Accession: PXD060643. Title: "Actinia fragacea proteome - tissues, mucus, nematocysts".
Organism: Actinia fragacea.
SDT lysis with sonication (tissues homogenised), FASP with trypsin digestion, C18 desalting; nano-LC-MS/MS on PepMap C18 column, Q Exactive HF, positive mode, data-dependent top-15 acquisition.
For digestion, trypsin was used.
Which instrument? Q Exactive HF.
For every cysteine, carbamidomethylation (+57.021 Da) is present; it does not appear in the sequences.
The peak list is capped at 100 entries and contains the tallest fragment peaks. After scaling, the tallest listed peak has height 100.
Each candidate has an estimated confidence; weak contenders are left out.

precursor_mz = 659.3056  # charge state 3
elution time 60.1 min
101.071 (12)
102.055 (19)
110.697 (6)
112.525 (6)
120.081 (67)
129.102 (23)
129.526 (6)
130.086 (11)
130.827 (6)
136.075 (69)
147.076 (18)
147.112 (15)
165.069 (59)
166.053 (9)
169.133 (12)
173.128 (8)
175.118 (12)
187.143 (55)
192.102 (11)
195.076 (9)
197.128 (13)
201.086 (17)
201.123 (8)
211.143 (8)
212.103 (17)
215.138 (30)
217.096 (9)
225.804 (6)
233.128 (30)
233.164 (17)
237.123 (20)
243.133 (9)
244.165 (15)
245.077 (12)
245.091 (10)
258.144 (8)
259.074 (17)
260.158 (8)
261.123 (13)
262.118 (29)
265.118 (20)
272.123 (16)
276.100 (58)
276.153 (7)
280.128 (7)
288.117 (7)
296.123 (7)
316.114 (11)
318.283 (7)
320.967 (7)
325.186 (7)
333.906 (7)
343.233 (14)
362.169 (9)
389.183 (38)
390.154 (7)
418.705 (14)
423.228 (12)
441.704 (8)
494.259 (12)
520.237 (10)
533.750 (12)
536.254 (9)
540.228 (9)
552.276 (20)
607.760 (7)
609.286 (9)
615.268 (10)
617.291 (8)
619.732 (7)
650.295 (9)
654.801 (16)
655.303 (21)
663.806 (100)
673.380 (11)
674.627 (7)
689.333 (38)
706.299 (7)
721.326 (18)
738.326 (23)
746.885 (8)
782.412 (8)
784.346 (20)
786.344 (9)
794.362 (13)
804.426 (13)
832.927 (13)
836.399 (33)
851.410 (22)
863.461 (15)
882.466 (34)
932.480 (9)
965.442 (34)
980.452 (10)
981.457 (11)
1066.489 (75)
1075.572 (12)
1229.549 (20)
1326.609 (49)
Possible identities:
1. M(+15.99)QIFNPYTEFHEFTR: 99%
PTMs: oxidation on M1
Formula: C91H126N22O26S
Calculated mass: 1974.8934 Da
Error: +0.8 ppm
Share of listed intensity explained: 47%
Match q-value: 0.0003
Protein match: EF-hand domain-containing protein D2-like (LOC116296524, A0A6P8HVH6)
Protein positions: 29-43
Observed mass: 1974.895 Da
Residues the ladder does not order: M1-Q2, E12-T14
Interpreted peaks:
- y10^2+, 663.806
- y8, 1066.489
- imm. Y, 136.075
- imm. F, 120.081
- b2, 276.100
- y10, 1326.609
- y5, 689.333
- b3, 389.183
- y7, 965.442
- y6, 836.399
- int. PY-28, 233.128
- int. FN, 262.118
- y9, 1229.549
- y4, 552.276
- imm. E, 102.055
- b2-17, 259.074
- b2-64, 212.103
- y10-18^2+, 654.801
- y6^2+, 418.705
- y12^2+, 794.362
- int. PY, 261.123
- imm. Q, 101.071
- y8^2+, 533.750
- y1, 175.118
- int. PYT, 362.169
- b5, 650.295
- b4, 536.254
- b3-64, 325.186
Likely interfering peptide: YTFKDEPLEIEDAFEK [z=3] - y1 147.112, b2 265.118, y2 276.153, y4 494.259, y5 609.286, b5 655.303, y6 738.326, b6 784.346, y7 851.410, y8 980.452